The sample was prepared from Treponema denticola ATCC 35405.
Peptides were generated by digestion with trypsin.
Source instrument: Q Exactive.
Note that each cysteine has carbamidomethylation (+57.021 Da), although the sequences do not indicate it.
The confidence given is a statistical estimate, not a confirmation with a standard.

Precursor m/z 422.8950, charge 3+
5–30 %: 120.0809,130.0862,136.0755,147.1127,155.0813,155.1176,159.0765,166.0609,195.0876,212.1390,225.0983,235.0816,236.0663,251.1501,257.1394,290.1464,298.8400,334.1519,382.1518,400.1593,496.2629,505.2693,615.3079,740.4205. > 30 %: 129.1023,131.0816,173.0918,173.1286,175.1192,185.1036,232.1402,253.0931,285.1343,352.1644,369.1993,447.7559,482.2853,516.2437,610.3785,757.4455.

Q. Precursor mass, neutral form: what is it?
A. 1265.663 Da, calculated as (m/z − 1.00728) × 3.

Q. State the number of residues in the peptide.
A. A total of 11 residues.

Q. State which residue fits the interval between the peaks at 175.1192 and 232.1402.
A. Subtraction gives 57.0210, which matches the residue mass of glycine (G) (57.0215).

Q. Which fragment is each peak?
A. 175.1192 y(1), 232.1402 y(2), 369.1993 y(3), 185.1036 y(3)++, 482.2853 y(4), 610.3785 y(5), 757.4455 y(6), 447.7559 y(7)++, 505.2693 y(8)++, 159.0765 b(2), 740.4205 y(6)-NH3, 496.2629 y(8)-H2O++, 131.0816 a(2), 195.0876 internal HG, 225.0983 internal DH-CO, 251.1501 internal LH, 253.0931 internal DH, 257.1394 internal HF-CO, 285.1343 internal HF, 352.1644 internal VDH, 400.1593 internal DHF, 120.0809 imm F

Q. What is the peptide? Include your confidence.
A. GTVDHFKLHGR [0.99]

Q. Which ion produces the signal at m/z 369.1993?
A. m/z 369.1993, ion y(3), the last 3 residues (HGR), charge 1+.

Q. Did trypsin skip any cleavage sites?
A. n = 1; after K7.

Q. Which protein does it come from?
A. 8-amino-7-oxononanoate synthase (TDE_2194, Q73KM3), residues 223 to 233.

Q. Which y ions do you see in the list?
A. y1, y2, y3, y4, y5, y6, y7 and y8.